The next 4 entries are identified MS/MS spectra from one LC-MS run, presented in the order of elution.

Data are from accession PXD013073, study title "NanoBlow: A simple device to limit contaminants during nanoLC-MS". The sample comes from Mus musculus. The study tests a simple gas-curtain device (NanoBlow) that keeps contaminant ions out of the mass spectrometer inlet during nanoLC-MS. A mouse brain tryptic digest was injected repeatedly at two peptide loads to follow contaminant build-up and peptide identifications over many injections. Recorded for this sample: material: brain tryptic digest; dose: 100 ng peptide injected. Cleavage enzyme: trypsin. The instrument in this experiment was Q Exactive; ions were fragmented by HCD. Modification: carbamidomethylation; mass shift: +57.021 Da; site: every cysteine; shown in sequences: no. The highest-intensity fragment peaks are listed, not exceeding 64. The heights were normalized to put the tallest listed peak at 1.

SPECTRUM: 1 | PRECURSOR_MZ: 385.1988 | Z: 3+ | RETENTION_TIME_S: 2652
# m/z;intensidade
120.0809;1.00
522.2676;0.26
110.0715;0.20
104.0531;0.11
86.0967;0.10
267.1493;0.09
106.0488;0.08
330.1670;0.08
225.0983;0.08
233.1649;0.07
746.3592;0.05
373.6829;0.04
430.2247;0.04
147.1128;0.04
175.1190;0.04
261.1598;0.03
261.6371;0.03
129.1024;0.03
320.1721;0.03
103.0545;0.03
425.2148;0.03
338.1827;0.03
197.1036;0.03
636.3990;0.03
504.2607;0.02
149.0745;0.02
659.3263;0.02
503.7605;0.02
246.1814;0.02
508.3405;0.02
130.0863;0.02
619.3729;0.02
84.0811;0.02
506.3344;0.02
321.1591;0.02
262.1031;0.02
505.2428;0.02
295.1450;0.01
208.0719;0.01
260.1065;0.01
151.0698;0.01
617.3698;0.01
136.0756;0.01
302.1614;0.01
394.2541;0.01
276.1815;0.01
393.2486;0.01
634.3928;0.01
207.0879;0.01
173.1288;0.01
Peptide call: FFLSHPSYR, secure
Molecular formula: C56H76N14O13; Measured neutral mass: 1152.575 Da; Residues the ladder does not order: none
What each peak is: 86.10 -> L/I immonium, 110.07 -> H immonium, 120.08 -> F immonium, 136.08 -> Y immonium, 175.12 -> y1, 197.10 -> int. SH-CO, 207.09 -> int. SH-H2O, 225.10 -> int. SH, 233.16 -> int. FL-CO, 261.16 -> int. FL, 261.64 -> y4^2, 267.15 -> a2, 295.15 -> b2, 320.17 -> y2-H2O, 321.16 -> y2-NH3, 330.17 -> y5^2, 338.18 -> y2, 373.68 -> y6^2, 425.21 -> y3, 430.22 -> y7^2, 503.76 -> y8^2, 504.26 -> y4-H2O, 505.24 -> y4-NH3, 522.27 -> y4, 659.33 -> y5, 746.36 -> y6

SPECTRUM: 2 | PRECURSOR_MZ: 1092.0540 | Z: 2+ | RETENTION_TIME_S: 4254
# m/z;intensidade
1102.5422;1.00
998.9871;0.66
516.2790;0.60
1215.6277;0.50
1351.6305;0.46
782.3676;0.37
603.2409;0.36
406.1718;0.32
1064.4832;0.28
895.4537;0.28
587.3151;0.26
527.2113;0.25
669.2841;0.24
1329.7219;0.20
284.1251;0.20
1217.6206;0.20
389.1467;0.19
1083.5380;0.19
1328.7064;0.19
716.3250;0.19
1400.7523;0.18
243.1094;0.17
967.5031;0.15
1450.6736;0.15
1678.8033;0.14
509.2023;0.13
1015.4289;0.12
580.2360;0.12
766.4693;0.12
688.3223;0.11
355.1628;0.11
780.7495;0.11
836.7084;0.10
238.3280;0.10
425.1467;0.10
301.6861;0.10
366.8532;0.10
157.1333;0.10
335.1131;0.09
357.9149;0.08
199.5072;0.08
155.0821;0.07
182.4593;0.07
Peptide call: KNYVDLVSSLSSSSEAPSQGK, probable
Molecular formula: C92H151N25O36; Measured neutral mass: 2182.093 Da; Residues the ladder does not order: K1-V4, D5-L6, S8-L10, S11-E15, P17-K21
What each peak is: 516.28 -> y5, 587.32 -> y6, 1064.48 -> y11, 1083.54 -> precursor-NH3^2, 1351.63 -> y14, 1450.67 -> y15, 1678.80 -> y17

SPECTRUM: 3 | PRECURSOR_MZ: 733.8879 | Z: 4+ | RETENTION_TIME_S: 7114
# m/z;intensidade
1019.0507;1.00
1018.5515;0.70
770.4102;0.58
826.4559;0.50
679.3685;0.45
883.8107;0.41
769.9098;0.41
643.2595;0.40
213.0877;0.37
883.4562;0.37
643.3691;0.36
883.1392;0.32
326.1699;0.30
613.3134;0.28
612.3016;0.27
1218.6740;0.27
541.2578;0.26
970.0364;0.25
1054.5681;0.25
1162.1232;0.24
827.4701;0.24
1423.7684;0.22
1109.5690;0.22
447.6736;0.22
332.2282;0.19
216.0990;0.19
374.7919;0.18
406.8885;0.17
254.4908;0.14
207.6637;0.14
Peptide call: GDIPDLSQAPSSLLDALEQHLASLEGKK, probable
Molecular formula: C127H210N34O45; Measured neutral mass: 2931.522 Da; Residues the ladder does not order: G1-I3, P4-A9, S11-L13, A16-E25, G26-K28
What each peak is: 326.17 -> int. DIP, 332.23 -> y3, 541.26 -> int. PDLSQ, 613.31 -> int. PSSLLD, 643.37 -> y6-H2O, 679.37 -> y19^3, 769.91 -> y14^2, 770.41 -> y14^2 iso1, 826.46 -> y15^2, 883.14 -> y25^3, 970.04 -> y18^2, 1018.55 -> y19^2, 1019.05 -> y19^2 iso1, 1109.57 -> y21-NH3^2, 1423.77 -> y13

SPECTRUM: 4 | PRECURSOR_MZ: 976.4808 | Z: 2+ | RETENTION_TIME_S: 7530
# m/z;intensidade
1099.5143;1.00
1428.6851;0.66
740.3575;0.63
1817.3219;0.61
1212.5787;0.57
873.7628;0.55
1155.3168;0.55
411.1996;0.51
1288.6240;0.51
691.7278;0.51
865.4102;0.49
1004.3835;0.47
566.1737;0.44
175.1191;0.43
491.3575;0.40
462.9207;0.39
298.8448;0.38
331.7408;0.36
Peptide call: (-17.03)-QWLIDTLYAFNSGAVDR, probable
Molecular formula: C90H130N22O27; Measured neutral mass: 1950.947 Da; Residues the ladder does not order: Q1-L3, D5-T6, Y8-A9, F10-D16
What each peak is: 175.12 -> y1, 411.20 -> b3, 740.36 -> b6, 865.41 -> y8, 1099.51 -> y10, 1212.58 -> y11, 1428.69 -> y13